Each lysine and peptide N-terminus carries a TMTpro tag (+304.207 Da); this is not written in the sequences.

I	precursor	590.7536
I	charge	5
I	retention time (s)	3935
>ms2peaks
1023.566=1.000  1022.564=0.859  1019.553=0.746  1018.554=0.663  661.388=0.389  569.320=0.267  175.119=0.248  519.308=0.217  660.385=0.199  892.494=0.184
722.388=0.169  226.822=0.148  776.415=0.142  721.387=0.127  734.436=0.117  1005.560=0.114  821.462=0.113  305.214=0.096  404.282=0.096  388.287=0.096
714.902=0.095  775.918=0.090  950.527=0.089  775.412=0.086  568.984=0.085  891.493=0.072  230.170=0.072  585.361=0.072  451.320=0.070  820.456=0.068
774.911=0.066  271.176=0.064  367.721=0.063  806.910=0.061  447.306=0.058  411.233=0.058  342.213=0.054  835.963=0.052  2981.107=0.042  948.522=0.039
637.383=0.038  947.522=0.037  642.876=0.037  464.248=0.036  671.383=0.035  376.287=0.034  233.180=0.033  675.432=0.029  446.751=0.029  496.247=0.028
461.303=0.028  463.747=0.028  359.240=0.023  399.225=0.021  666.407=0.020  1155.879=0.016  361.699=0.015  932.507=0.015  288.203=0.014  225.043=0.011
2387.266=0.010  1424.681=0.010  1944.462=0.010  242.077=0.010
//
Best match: VGKFEN(deam)GSIEIKPGEK
Est. probability: 0.90
Runners-up: none in contention
Monoisotopic mass: 2948.7329 Da; Error: -0.4 ppm; Explained intensity: 11%; Bond coverage: 11 of 15; Protein's organism: Bdellovibrio bacteriovorus
Identified fragments: [(451.32, "y1"), (637.38, "y3"), (734.44, "y4"), (367.72, "y4++"), (404.28, "b1"), (461.30, "b2"), (447.31, "b3++"), (585.36, "b5++"), (642.88, "b6++"), (671.38, "b7++"), (714.90, "b8++"), (835.96, "b10++"), (376.29, "a1"), (305.21, "cleaved tag")]

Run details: The sample was digested using trypsin. The instrument was Orbitrap Fusion Lumos.